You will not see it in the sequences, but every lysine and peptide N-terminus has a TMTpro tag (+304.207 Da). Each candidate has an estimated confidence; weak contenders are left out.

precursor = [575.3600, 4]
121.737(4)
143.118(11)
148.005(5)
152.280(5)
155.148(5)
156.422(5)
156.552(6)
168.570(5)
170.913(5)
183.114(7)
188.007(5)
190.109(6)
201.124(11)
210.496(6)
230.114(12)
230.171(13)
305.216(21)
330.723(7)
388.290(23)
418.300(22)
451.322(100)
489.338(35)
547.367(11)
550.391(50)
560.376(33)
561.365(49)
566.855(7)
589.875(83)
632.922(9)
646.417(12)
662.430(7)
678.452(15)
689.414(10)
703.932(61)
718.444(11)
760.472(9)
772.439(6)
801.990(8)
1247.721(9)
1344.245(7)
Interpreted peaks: y(1) at 451.322; y(2) at 550.391; y(3) at 678.452; b(1) at 418.300; b(2) at 489.338; b(3) at 560.376; b(4) at 689.414; b(5)^2+ at 561.365; b(6)^2+ at 589.875; b(7)^2+ at 646.417; b(8)^2+ at 703.932; b(9)^2+ at 760.472; b(10)-H2O^2+ at 801.990; TQ internal at 230.114; KGID internal at 718.444; tag ion at 305.216
Leading candidate: LAAEKGIDLTQVK (prob. 99%)
Mods: only the fixed ones
Theoretical neutral mass: 2297.4140 Da
Mass error: -1.4 ppm
Share of listed intensity explained: 74%
Backbone bonds with an ion: 12 of 12
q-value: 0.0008
Source protein: Dihydrolipoyllysine-residue acetyltransferase component of pyruvate dehydrogenase complex, mitochondrial (Dlat, Q8BMF4)
Location: 359-371
Neutral mass: 2297.411 Da

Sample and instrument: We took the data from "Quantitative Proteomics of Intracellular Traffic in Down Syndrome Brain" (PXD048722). Sample species: Mus musculus. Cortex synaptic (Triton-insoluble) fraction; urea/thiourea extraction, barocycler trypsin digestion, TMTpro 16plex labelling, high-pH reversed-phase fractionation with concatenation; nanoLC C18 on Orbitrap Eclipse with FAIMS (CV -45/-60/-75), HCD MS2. Recorded for this sample: strain: Ts65Dn x B6C3F1 offspring; material: cerebral cortex synaptic fraction; extract: Triton-insoluble synaptic fraction. Digest: trypsin.